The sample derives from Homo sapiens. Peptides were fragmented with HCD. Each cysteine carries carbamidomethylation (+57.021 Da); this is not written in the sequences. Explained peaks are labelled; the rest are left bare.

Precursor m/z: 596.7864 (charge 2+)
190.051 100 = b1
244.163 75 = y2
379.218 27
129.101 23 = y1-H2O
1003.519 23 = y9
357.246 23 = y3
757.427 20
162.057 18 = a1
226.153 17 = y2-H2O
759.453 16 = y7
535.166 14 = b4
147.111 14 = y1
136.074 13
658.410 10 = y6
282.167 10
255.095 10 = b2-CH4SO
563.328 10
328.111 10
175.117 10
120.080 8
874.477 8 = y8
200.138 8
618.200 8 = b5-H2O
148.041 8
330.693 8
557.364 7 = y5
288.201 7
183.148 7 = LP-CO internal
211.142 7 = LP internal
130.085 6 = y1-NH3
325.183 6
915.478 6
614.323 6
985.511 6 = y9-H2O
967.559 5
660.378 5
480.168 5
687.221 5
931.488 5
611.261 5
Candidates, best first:
  [Acetyl]-M[Oxidation]EDTTSILPK (high, 99%)
Molecular formula: C50H85N11O20S | Calculated monoisotopic mass: 1191.5693 Da | Precursor mass error: -9.3 ppm | Intensity explained: 68% | Precursor neutral mass: 1191.558 Da | Residues the ladder does not order: S6-I7